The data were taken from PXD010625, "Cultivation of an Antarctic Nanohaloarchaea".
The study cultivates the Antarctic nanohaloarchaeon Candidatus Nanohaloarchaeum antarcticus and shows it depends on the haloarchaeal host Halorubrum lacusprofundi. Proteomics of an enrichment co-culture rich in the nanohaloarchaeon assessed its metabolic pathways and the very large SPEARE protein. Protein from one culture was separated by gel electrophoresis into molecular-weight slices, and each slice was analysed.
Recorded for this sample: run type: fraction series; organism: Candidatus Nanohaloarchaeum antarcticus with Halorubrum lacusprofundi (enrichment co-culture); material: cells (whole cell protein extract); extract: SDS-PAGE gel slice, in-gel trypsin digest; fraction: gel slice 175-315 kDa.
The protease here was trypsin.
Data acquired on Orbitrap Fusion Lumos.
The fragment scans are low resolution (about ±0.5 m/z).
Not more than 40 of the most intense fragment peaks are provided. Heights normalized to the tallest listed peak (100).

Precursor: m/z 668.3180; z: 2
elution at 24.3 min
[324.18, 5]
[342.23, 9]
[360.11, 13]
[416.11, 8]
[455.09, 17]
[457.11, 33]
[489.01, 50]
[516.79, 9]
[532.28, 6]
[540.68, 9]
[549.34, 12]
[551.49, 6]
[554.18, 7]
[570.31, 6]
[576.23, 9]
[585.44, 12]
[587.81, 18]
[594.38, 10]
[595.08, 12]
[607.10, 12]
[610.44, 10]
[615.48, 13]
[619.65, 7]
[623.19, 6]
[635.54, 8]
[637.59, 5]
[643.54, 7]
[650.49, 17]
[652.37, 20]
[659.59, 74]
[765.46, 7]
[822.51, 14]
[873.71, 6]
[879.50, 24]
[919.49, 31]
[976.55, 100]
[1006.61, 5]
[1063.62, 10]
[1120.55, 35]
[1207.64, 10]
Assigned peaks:
m/z 652.37: y4
m/z 765.46: y5 +L
m/z 822.51: y6 +G
m/z 879.50: y7 +G
m/z 976.55: y8 +P
m/z 489.01: y8++
m/z 1063.62: y9 +S
m/z 532.28: y9++
m/z 1120.55: y10 +G
m/z 1207.64: y11 +S
m/z 360.11: b4
m/z 457.11: b5 +P
m/z 342.23: b4-H2O
m/z 554.18: b7-NH3
m/z 659.59: parent-H2O++
Match: QSGSPGGLYE(cam)QR
ID confidence: 0.65